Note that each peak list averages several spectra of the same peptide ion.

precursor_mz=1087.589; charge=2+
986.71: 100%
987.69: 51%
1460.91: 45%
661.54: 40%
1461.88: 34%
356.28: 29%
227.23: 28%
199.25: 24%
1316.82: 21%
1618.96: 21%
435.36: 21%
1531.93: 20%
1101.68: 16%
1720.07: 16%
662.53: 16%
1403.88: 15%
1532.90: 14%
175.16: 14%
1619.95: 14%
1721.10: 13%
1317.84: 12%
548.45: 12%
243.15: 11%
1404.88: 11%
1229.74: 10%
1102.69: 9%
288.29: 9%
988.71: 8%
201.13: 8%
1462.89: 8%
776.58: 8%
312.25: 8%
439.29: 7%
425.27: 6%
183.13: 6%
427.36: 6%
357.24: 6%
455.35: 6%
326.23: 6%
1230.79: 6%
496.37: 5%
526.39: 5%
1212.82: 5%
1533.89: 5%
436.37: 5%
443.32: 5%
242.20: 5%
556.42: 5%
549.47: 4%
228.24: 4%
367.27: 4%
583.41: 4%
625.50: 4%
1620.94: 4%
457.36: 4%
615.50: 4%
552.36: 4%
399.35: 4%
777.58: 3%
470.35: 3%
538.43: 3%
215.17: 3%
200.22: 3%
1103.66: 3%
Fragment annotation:
mz,ion
175.16,y(1)
199.25,a(2)
227.23,b(2)
288.29,y(2)
356.28,b(3)
357.24,b(3) 13C
427.36,a(4)
435.36,y(3)
436.37,y(3) 13C
455.35,b(4)
538.43,b(5)-H2O
548.45,y(4)
549.47,y(4) 13C
556.42,b(5)
625.50,b(6)-H2O
661.54,y(5)
662.53,y(5) 13C
776.58,y(6)
777.58,y(6) 13C
986.71,y(8)
987.69,y(8) 13C
1101.68,y(9)
1102.69,y(9) 13C
1212.82,y(10)-NH3
1229.74,y(10)
1230.79,y(10) 13C
1316.82,y(11)
1317.84,y(11) 13C
1403.88,y(12)
1404.88,y(12) 13C
1460.91,y(13)
1461.88,y(13) 13C
1531.93,y(14)
1532.90,y(14) 13C
1618.96,y(15)
1619.95,y(15) 13C
1720.07,y(16)
1721.10,y(16) 13C
Likeliest peptide: LLEVTSAGSSQDPLDLLFIR, probability 0.99
Modifications: none; Formula: C97H160N24O32; Calculated mass: 2173.1630 Da; Share of listed intensity explained: 83%; Backbone bonds with an ion: 17 of 19; Order taken from the database: P13-L14

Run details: This one is from Zea mays. For these spectra the fragmentation method was HCD. Fragment tolerance: 0.5 m/z.